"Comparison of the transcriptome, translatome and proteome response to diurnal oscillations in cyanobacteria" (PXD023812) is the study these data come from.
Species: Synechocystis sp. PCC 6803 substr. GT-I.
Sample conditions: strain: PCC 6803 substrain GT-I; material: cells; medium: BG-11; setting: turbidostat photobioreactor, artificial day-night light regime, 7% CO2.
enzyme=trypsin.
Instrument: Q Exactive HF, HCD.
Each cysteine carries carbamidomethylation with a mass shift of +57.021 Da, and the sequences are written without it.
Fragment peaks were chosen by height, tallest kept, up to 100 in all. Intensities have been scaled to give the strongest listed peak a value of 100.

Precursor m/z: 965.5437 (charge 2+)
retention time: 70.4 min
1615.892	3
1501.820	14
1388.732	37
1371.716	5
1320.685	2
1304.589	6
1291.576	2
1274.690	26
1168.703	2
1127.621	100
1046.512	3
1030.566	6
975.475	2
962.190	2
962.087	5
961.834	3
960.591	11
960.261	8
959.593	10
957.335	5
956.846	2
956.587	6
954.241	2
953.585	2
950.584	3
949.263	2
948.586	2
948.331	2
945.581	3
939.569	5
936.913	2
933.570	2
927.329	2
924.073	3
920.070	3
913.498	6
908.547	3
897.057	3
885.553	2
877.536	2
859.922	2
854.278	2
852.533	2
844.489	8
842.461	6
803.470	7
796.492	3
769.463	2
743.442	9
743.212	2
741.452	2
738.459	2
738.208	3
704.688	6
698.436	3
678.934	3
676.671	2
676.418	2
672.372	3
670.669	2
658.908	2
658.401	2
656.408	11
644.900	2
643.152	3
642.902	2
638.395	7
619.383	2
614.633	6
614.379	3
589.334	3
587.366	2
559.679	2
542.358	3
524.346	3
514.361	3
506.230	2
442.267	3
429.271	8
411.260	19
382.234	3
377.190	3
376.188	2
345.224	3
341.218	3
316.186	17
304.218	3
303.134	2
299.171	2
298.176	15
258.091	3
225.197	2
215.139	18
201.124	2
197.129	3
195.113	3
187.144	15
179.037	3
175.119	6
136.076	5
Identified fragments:
y1	175.119
a2	187.144
b2-H2O	197.129
b2	215.139
b3-H2O	298.176
b3	316.186
LLN internal	341.218
y3	345.224
b4-H2O	411.260
b4	429.271
TLLN internal	442.267
a5	514.361
b5-H2O	524.346
b5	542.358
b6-H2O	638.395
y7	743.442
b7	803.470
y8	844.489
y9	1030.566
y10	1127.621
b11	1274.690
y12	1388.732
y13	1501.820
Candidate: TITLLNFPWTSPTLGIR (firm, 99%)
Calculated monoisotopic mass: 1929.0724 Da | Error: +0.2 ppm | Share of listed intensity explained: 57% | Cleavages seen: 11 of 16 | Taxon: Synechocystis sp. | Precursor neutral mass: 1929.073 Da | Residues the ladder does not order: T1-I2, N6-F7, P12-L14, G15-I16